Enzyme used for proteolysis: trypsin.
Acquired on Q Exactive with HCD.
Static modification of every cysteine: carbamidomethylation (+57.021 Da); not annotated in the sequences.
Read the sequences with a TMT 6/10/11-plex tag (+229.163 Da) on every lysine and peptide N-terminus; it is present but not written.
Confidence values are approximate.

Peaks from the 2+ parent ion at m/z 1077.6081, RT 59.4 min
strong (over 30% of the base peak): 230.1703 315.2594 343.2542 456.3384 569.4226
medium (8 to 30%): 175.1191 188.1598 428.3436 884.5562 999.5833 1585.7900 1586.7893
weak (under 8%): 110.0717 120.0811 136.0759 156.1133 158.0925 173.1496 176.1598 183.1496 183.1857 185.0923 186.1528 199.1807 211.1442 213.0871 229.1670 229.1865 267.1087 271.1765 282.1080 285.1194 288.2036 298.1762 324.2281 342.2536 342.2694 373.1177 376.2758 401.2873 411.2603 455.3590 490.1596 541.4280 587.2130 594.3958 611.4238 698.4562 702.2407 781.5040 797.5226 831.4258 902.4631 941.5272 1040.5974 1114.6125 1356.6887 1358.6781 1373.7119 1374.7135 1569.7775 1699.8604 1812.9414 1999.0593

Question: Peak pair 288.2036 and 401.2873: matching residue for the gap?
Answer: The gap is 113.0837, which matches leucine or isoleucine (L/I), residue mass 113.0841.

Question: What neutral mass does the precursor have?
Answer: Multiplying (m/z − 1.00728) by 2 gives a neutral mass of 2153.202 Da.

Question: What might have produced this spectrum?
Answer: LILPDCVDDSVSPIILR, probability 99%

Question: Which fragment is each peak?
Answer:
158.0925: y1-NH3
175.1191: y1
183.1496: internal LP-CO
185.0923: internal SP
211.1442: internal LP
213.0871: internal PD
230.1703: whole tag
271.1765: y2-NH3
288.2036: y2
298.1762: internal SPI
315.2594: a1
324.2281: internal ILP
343.2542: b1
373.1177: internal PDC
401.2873: y3
411.2603: internal SPII
428.3436: a2
456.3384: b2
490.1596: internal DCVD
541.4280: a3
569.4226: b3
587.2130: internal PDCVD
594.3958: y5-NH3
611.4238: y5
698.4562: y6
702.2407: internal PDCVDD
781.5040: b5
797.5226: y7
884.5562: y8
941.5272: b6
999.5833: y9
1040.5974: b7
1114.6125: y10
1356.6887: y12-NH3
1373.7119: y12
1374.7135: y12 isotope
1585.7900: y14
1586.7893: y14 isotope

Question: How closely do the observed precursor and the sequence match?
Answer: Error +2.2 ppm vs. calculated m/z 1077.6057.

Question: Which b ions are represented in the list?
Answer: b1, b2, b3, b5, b6 and b7.